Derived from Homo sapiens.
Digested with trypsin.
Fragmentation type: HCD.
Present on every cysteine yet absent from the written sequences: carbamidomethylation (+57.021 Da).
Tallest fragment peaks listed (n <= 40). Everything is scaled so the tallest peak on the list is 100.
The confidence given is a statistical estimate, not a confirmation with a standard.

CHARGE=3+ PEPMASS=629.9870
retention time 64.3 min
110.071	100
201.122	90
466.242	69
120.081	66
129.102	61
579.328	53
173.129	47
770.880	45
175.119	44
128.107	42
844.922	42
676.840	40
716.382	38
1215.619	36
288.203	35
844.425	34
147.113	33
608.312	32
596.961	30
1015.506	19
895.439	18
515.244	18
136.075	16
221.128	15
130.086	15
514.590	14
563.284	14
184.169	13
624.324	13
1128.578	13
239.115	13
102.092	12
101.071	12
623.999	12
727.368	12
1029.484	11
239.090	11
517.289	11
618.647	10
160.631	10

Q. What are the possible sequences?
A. VTFSTHSLGNQHIYQR
Match confidence: 99%

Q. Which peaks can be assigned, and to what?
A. 101.071 immonium Q; 110.071 immonium H; 120.081 immonium F; 136.075 immonium Y; 173.129 a2; 175.119 y1; 201.122 b2; 239.115 int(TH); 466.242 y3; 563.284 y14+++; 579.328 y4; 596.961 y15+++; 608.312 y10++; 676.840 y11++; 716.382 y5; 727.368 y12++; 770.880 y13++; 844.425 y14++; 844.922 y14++ iso1; 1015.506 y8; 1128.578 y9; 1215.619 y10